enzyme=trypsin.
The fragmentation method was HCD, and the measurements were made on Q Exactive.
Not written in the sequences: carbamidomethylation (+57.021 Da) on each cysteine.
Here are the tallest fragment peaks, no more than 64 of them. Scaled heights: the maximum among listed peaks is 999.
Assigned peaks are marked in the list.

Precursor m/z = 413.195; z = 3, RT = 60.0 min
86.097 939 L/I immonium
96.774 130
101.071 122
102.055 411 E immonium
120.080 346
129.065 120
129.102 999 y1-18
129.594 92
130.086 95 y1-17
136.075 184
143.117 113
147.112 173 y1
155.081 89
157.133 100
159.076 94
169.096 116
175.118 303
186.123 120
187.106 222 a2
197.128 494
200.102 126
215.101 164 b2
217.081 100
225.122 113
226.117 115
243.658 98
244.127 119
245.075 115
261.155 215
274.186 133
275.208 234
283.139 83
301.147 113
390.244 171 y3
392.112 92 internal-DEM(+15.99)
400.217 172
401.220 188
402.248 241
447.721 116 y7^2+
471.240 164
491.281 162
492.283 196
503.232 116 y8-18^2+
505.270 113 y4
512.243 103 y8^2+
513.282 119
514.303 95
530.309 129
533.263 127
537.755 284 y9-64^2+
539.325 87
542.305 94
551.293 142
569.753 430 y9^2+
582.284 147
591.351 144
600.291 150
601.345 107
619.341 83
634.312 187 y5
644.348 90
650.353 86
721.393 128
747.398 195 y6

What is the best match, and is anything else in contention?
VDEM(+15.99)LEDSRK (99%)

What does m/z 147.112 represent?
m/z 147.112 is y1: the last residue (K), charge 1+.

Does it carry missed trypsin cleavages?
1, on the C-terminal side of R9.

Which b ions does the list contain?
b2.

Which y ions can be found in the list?
y1, y3, y4, y5, y6, y7, y8 and y9.